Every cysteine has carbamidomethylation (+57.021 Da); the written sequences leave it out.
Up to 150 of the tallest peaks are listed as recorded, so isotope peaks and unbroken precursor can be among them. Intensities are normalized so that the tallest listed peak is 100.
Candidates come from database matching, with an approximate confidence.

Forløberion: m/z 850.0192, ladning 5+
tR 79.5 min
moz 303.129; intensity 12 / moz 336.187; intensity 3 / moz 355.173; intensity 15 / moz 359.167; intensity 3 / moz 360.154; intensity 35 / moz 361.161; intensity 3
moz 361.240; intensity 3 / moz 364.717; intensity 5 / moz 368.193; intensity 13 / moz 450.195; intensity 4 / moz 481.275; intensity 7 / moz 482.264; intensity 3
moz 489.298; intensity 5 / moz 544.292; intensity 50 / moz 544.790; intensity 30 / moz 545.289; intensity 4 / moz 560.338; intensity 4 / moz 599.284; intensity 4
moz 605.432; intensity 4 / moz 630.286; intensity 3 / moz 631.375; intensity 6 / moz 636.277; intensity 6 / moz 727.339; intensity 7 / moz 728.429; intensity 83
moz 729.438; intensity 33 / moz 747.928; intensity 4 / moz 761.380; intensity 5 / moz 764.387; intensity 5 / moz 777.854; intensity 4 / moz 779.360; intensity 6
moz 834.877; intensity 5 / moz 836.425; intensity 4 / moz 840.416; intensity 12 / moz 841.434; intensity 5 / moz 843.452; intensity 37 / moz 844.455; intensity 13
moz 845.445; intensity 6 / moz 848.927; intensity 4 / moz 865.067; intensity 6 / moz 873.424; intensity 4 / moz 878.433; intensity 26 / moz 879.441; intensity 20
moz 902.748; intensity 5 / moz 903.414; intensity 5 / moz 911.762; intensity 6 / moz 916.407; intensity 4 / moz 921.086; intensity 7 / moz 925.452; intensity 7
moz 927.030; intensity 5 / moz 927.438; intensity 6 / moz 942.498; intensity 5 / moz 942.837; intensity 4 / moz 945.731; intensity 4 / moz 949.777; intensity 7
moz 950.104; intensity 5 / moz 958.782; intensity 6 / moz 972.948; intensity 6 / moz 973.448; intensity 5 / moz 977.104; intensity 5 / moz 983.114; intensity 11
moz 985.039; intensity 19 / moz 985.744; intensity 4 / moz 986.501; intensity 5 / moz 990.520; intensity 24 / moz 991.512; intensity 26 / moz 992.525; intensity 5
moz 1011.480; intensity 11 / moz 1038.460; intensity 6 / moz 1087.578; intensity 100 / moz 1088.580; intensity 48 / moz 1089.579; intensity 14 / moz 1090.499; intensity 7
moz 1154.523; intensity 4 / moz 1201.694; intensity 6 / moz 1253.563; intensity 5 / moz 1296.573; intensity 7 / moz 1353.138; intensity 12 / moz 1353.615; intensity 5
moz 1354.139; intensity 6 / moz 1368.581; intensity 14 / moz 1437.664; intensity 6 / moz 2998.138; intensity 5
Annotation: {"361.240": "y3 +ITK", "489.298": "y4 +Q", "560.338": "y5 +A", "631.375": "y6 +A", "728.429": "y7 +P", "364.717": "y7 2+", "843.452": "y8 +D", "990.520": "y9 +F", "1087.578": "y10 +P", "544.292": "y10 2+", "303.129": "b4", "450.195": "b5 +F", "636.277": "b6 +W", "764.387": "b7 +K", "927.438": "b8 +Y", "1090.499": "b9 +Y", "1253.563": "b10 +Y", "1368.581": "b11 +D", "834.877": "b14 2+ +GKD", "916.407": "b15 2+ +Y", "972.948": "b16 2+ +I", "1296.573": "b21 2+", "1353.138": "b22 2+ +I", "355.173": "int PAW", "360.154": "int PFD", "368.193": "int PAAQ", "481.275": "int PAAQI", "599.284": "int PFDPAA", "544.790": "y10 2+ M+1", "545.289": "y10 2+ M+2", "729.438": "y7 M+1", "844.455": "y8 M+1", "973.448": "b16 2+ M+1", "1088.580": "y10 M+1", "1089.579": "y10 M+2"}
What it could be:
1. SSGAFWKYYYDGKDYIEFNKEIPAWVPFDPAAQITK picked at isotope +1 (highly likely)
PTMs: none
Elemental formula: C204H282N44O56
Intensity explained: 66%
Backbone bonds with an ion: 21 of 35
Protein: Zinc-alpha-2-glycoprotein (AZGP1, P25311)
Residues: 130-165
Protein's organism: Homo sapiens
Neutral mass: 4245.060 Da (M+1 peak)
Stretches of unproven order: S1-A4, G12-D14, E17-E21, P23-V26, I34-K36

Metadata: In terms of species, the sample is from Homo sapiens. Conditions of this sample: material: urine; method: MStern blot, Q Exactive, 75 min gradient, DDA. The peptides result from digestion with trypsin. Spectra were acquired by HCD fragmentation.